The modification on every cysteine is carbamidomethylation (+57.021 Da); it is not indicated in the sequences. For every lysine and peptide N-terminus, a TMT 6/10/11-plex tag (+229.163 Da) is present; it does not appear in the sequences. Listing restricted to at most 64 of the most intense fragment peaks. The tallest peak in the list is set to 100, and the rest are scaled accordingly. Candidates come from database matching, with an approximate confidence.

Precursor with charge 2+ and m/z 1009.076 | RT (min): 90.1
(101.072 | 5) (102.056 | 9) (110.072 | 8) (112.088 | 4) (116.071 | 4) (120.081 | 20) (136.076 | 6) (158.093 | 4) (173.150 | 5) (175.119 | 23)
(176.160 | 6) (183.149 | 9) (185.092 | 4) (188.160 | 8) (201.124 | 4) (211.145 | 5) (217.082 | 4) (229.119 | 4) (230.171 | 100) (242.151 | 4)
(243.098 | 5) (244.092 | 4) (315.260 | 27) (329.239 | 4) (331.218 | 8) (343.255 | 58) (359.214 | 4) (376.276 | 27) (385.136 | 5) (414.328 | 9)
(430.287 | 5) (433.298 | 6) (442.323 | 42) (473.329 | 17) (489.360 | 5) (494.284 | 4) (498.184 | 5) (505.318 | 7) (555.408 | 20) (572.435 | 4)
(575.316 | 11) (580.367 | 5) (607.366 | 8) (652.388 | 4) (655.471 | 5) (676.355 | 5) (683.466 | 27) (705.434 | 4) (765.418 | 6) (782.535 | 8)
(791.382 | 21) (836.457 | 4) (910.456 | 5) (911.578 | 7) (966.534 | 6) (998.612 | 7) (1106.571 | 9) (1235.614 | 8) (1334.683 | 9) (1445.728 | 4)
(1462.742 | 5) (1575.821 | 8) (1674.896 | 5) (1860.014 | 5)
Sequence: LVLQVESLTTELSAER
Posterior probability: 99%
Also possible: n/a
PTMs: only the fixed ones
Chemical formula: C85[13C]4H154N21[15N]O30
Monoisotopic mass: 2016.1306 Da
Explained intensity: 62%
Backbone bonds with an ion: 9 of 15
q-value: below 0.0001
Species: Mus musculus
Assignments:
(101.072 | 5)(Q immonium) (102.056 | 9)(E immonium) (110.072 | 8)(none) (112.088 | 4)(R-NH3 immonium) (116.071 | 4)(none) (120.081 | 20)(none) (136.076 | 6)(none) (158.093 | 4)(y1-NH3+) (173.150 | 5)(none) (175.119 | 23)(y1+)
(176.160 | 6)(none) (183.149 | 9)(none) (185.092 | 4)(none) (188.160 | 8)(none) (201.124 | 4)(internal-SL) (211.145 | 5)(none) (217.082 | 4)(internal-ES) (229.119 | 4)(internal-VE) (230.171 | 100)(cleaved tag) (242.151 | 4)(internal-LQ)
(243.098 | 5)(none) (244.092 | 4)(none) (315.260 | 27)(a1+) (329.239 | 4)(none) (331.218 | 8)(none) (343.255 | 58)(b1+) (359.214 | 4)(none) (376.276 | 27)(none) (385.136 | 5)(none) (414.328 | 9)(a2+)
(430.287 | 5)(none) (433.298 | 6)(none) (442.323 | 42)(b2+) (473.329 | 17)(none) (489.360 | 5)(none) (494.284 | 4)(none) (498.184 | 5)(none) (505.318 | 7)(none) (555.408 | 20)(b3+) (572.435 | 4)(none)
(575.316 | 11)(y5+) (580.367 | 5)(none) (607.366 | 8)(none) (652.388 | 4)(none) (655.471 | 5)(a4+) (676.355 | 5)(none) (683.466 | 27)(b4+) (705.434 | 4)(none) (765.418 | 6)(none) (782.535 | 8)(b5+)
(791.382 | 21)(none) (836.457 | 4)(none) (910.456 | 5)(none) (911.578 | 7)(b6+) (966.534 | 6)(none) (998.612 | 7)(b7+) (1106.571 | 9)(y10+) (1235.614 | 8)(y11+) (1334.683 | 9)(y12+) (1445.728 | 4)(none)
(1462.742 | 5)(y13+) (1575.821 | 8)(y14+) (1674.896 | 5)(y15+) (1860.014 | 5)(none)

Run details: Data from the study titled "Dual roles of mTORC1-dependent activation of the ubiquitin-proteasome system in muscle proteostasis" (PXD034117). This one is from Mus musculus. Conditions of this sample: material: skeletal muscle. Digestion: trypsin. The instrument used was Q Exactive HF.